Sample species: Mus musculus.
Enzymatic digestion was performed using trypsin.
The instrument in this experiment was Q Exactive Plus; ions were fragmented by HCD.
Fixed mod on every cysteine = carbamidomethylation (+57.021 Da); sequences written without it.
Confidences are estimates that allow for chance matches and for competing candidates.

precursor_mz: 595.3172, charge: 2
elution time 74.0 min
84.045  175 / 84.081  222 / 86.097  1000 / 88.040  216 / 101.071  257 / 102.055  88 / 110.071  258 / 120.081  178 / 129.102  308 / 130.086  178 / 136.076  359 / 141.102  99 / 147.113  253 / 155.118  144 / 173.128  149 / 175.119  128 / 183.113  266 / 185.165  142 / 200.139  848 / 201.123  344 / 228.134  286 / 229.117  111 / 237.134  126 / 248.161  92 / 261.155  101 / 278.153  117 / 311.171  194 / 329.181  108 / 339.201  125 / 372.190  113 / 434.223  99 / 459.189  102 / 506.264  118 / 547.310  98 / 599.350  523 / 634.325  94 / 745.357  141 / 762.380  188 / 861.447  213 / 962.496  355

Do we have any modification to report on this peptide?
No, there is none to report.

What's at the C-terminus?
K, lysine.

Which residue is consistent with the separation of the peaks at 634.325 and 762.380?
Gap: 128.055 | Match: glutamine (Q) | Residue mass: 128.059

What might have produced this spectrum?
  NLTVQQDIMK (confident)

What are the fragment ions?
84.045 immonium Q-NH3; 84.081 immonium K-NH3; 86.097 immonium L/I; 88.040 immonium D; 101.071 immonium Q; 129.102 y1-H2O; 130.086 y1-NH3; 147.113 y1; 173.128 int. TV-CO; 183.113 int. TV-H2O; 200.139 a2; 201.123 int. TV; 228.134 b2; 229.117 int. DI; 278.153 y2; 311.171 b3-H2O; 329.181 b3; 506.264 y4; 634.325 y5; 745.357 y6-NH3; 762.380 y6; 861.447 y7; 962.496 y8

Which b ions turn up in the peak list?
b2 and b3.

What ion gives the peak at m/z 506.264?
You are looking at y4 at m/z 506.264, which corresponds to the last 4 residues (DIMK), charge 1+.

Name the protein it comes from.
Hydroxyacylglutathione hydrolase, mitochondrial (Hagh, Q99KB8), residues 42 to 51.

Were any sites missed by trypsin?
None.